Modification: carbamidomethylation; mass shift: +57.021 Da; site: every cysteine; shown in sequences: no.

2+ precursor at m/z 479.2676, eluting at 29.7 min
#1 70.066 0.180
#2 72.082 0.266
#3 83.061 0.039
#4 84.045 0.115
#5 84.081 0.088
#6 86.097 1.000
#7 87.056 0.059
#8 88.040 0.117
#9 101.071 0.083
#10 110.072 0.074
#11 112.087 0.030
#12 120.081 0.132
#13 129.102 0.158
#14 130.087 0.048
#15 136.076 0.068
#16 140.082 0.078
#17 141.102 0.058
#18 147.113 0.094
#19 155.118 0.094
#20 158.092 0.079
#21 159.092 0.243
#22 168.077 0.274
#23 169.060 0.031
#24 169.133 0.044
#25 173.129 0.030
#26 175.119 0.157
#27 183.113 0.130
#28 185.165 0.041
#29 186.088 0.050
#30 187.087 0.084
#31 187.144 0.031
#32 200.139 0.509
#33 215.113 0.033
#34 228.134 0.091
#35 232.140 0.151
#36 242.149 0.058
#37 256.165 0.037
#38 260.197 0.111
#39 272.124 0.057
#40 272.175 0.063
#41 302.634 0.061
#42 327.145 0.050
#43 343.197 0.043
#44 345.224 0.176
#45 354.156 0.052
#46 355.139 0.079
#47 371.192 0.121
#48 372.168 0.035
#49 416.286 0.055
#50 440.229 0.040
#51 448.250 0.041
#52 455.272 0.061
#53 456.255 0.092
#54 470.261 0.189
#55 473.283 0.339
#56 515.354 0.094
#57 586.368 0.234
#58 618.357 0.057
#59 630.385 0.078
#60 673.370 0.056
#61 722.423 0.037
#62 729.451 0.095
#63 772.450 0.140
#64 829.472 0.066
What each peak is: 175.119: y1, 232.140: y2, 345.224: y3, 473.283: y4, 586.368: y5, 772.450: y6, 829.472: y7, 186.088: b2, 372.168: b3, 215.113: y2-NH3, 455.272: y4-H2O, 456.255: y4-NH3, 168.077: b2-H2O, 169.060: b2-NH3, 354.156: b3-H2O, 355.139: b3-NH3, 101.071: a1, 158.092: a2, 470.261: parent-H2O++, 242.149: int. IQ, 84.045: Imm-Q-NH3, 86.097: Imm-L/I, 112.087: Imm-R-NH3, 159.092: Imm-W
Rank 1: QGWIQLGR
Probability: 0.99
Alternatives: none close
Mods: none | Calculated monoisotopic mass: 956.5192 Da | Matched intensity: 51% | Protein match: Expressed conserved protein (EmuJ_000573000, A0A068Y567) | Residues: 2808-2815 | Observed mass: 956.521 Da | Residues whose order the peaks leave open: none
Likely co-fragmented peptide: NLVDVGVIK (2+, m/z 478.79): 147.113: y1, 228.134: b2, 260.197: y2, 416.286: y4, 515.354: y5, 630.385: y6, 729.451: y7

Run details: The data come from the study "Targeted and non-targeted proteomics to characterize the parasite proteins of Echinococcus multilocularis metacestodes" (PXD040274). The specimen is from Echinococcus multilocularis. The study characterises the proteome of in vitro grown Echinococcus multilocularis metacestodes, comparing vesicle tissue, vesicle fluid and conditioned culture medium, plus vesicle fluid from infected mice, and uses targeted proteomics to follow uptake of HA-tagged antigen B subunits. Sample conditions: material: metacestode vesicle tissue; method: nanoLC C18, Q Exactive, data-dependent label-free. Digested with trypsin. Peptides were fragmented with HCD.